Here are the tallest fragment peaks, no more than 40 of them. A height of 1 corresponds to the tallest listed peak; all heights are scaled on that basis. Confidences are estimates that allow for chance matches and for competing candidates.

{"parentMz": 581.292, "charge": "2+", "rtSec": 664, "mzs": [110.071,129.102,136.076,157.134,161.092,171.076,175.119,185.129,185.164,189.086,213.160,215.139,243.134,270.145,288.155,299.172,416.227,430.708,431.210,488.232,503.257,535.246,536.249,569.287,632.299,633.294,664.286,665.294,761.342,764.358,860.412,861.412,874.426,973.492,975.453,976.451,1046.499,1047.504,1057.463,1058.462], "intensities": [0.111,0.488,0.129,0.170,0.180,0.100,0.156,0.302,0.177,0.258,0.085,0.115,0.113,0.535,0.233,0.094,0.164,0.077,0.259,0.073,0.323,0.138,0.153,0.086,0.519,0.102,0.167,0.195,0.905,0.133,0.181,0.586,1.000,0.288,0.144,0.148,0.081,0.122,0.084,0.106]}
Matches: {"TSVLEESGPSR": "99%"}
Chemical formula: C47H80N14O20; Monoisotopic mass: 1160.5673 Da; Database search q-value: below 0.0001; From protein: Centromere protein C (CENPC, Q03188); Species: Homo sapiens; Order not shown by the fragments: T1-S2, G8-S10
What each peak is:
m/z 175.119: y1 +R
m/z 416.227: y4 +GPS
m/z 503.257: y5 +S
m/z 632.299: y6 +E
m/z 761.342: y7 +E
m/z 874.426: y8 +L
m/z 973.492: y9 +V
m/z 189.086: b2 +TS
m/z 288.155: b3 +V
m/z 171.076: b2-H2O
m/z 270.145: b3-H2O
m/z 161.092: a2
m/z 185.164: internal VL-CO
m/z 213.160: internal VL
m/z 215.139: internal LE-CO
m/z 243.134: internal LE

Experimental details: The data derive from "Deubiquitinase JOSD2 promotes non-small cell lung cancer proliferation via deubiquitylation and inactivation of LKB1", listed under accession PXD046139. Taxon: Homo sapiens. Conditions of this sample: material: cell lysate affinity pull-down. Cleavage enzyme: trypsin. Fragmentation was carried out by HCD, with Q Exactive Plus as the instrument.